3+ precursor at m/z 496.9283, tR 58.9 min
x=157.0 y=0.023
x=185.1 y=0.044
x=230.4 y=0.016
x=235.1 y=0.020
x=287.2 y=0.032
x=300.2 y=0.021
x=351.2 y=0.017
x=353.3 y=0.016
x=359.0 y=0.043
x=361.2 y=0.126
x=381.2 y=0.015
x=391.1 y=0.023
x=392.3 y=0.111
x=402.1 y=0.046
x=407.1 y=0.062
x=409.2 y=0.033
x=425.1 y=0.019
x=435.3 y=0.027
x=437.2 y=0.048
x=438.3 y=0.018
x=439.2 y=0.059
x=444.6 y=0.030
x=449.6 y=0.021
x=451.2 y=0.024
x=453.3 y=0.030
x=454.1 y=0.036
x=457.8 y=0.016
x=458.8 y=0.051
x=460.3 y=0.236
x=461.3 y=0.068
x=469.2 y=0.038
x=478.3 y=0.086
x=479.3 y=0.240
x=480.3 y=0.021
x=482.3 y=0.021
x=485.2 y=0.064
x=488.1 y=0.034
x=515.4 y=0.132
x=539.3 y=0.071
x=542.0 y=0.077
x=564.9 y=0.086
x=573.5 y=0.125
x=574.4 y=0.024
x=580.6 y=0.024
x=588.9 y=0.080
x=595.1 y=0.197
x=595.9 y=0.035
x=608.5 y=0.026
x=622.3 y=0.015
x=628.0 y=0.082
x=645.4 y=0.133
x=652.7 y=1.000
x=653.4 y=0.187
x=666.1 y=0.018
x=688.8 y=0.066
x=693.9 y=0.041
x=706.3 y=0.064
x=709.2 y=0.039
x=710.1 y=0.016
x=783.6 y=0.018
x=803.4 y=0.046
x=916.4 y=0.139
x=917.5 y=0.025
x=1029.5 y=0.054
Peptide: SFGDPSDPLLVSVR
Est. probability: 99%
Elemental formula: C66H105N17O22 | Share of listed intensity explained: 34% | Cleavages seen: 8 of 13
Peak labels:
  235.1 b2
  361.2 y3
  392.3 y7++
  407.1 b4
  458.8 b9++
  460.3 y4
  461.3 y4 iso1
  515.4 b10++
  542.0 y10++
  564.9 b11++
  573.5 y5
  574.4 y5 iso1
  608.5 b12++
  628.0 y12++
  706.3 b7
  783.6 y7
  803.4 b8
  916.4 b9
  917.5 b9 iso1
  1029.5 b10

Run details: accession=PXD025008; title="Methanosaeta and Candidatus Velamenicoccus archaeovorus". Sample conditions: run type: fraction series; organism: Methanosaeta and Candidatus Velamenicoccus archaeovorus (enrichment culture); material: cells; medium: methanogenic medium with limonene as carbon source; extract: 10 000 S pellet (10kS cells); fraction: gel slice 01. Protein cleavage by trypsin. Fragment spectra were generated by CID and measured on LTQ Orbitrap Velos. Fragment tolerance: 0.5 m/z.